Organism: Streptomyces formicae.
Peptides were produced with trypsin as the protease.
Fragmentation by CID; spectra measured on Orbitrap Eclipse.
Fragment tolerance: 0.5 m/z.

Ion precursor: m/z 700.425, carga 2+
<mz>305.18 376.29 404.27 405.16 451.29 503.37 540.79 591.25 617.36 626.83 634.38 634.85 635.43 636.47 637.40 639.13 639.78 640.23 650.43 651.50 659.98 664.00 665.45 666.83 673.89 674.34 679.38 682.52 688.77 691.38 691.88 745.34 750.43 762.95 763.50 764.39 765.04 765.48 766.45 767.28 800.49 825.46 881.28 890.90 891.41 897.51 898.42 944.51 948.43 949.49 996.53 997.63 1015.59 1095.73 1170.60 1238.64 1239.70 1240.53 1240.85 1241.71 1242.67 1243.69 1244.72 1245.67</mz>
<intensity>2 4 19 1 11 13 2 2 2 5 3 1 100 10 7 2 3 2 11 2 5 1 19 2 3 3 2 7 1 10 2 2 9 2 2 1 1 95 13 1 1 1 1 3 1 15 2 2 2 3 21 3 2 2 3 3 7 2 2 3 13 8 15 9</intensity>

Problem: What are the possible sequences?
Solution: (tmtpro)-VVFDPSK(tmtpro) - 0.99

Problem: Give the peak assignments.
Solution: {"376.29": "a1", "404.27": "b1", "405.16": "b1 isotope", "451.29": "y1", "503.37": "b2", "635.43": "y3", "636.47": "y3 isotope", "650.43": "b3", "651.50": "b3 isotope", "691.38": "precursor-18(2+)", "750.43": "y4", "765.48": "b4", "766.45": "b4 isotope", "897.51": "y5", "898.42": "y5 isotope", "949.49": "b6", "996.53": "y6", "997.63": "y6 isotope"}

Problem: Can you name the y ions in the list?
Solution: y1, y3, y4, y5 and y6.